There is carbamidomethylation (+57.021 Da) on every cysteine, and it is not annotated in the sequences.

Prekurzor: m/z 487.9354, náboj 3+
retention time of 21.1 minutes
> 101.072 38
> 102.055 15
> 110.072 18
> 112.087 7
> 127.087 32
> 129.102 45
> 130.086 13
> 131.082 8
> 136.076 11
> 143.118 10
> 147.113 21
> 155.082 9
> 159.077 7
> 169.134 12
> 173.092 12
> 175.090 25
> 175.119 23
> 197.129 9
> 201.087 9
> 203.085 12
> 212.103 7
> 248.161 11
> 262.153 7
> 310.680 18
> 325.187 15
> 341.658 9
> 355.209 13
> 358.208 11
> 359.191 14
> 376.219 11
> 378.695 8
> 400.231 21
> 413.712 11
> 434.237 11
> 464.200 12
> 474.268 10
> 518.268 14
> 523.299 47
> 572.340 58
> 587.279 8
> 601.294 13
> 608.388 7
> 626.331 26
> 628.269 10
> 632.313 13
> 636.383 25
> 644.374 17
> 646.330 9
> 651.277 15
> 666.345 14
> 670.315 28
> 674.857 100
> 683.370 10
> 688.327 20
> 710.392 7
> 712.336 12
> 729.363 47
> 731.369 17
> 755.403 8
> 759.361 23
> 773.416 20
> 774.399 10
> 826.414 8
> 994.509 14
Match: IPTRPAPPNTQNR
Confidence in the match: 99%
Chemical formula: C62H104N22O19
Monoisotopic mass: 1460.7848 Da
Explained intensity: 37%
Source protein: Golgi reassembly-stacking protein 1-like (LOC115570424, A0A671XN89)
Location: 203-215
Marked peaks:
m/z 674.857: y12(2+)
m/z 729.363: y6
m/z 523.299: PTRPA internal
m/z 101.072: Q immonium
m/z 626.331: y11(2+)
m/z 636.383: b6
m/z 175.119: y1
m/z 518.268: y4
m/z 994.509: y9
m/z 666.345: y12-NH3(2+)
m/z 355.209: PTR internal
m/z 632.313: y5
m/z 712.336: y6-NH3
m/z 413.712: y7(2+)
m/z 826.414: y7
m/z 608.388: a6
m/z 112.087: R-NH3 immonium

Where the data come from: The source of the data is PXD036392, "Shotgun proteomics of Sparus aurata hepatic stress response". Species: Sparus aurata. Sample details: material: liver; trial: hypoxia; time: 48 h. Protein digestion was performed with trypsin. Mass spectrometer used: Q Exactive.